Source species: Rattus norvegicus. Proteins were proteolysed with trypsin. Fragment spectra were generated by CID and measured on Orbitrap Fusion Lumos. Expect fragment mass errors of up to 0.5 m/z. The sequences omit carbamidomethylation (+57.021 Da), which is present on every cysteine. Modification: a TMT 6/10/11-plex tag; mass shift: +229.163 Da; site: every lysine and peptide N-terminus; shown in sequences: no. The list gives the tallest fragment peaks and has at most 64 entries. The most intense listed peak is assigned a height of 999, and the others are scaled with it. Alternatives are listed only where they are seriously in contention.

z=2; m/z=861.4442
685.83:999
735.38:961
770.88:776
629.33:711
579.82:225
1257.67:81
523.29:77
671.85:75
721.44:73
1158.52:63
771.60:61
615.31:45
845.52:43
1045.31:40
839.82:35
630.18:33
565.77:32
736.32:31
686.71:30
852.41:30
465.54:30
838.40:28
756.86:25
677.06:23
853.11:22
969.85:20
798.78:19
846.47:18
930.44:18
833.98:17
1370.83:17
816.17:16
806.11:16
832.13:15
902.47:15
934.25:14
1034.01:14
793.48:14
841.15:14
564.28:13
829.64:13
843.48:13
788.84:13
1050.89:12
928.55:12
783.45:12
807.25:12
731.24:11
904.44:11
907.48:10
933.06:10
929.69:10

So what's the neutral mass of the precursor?
Subtract 1.00728 from the m/z and multiply the result by 2: 1720.874 Da.

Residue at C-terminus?
Y, that is, tyrosine.

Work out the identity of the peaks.
1045.31	b6
523.29	b6(2+)
1158.52	b7 +I
579.82	b7(2+)
1257.67	b8 +V
629.33	b8(2+)
685.83	b9(2+) +I
735.38	b10(2+) +V
770.88	b11(2+) +A
852.41	precursor-18(2+)

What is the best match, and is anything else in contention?
FCQQHDIVIVAY (confidence 99%)

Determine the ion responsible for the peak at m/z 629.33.
The peak at m/z 629.33 is b8(2+): the first 8 residues (FCQQHDIV), charge 2+.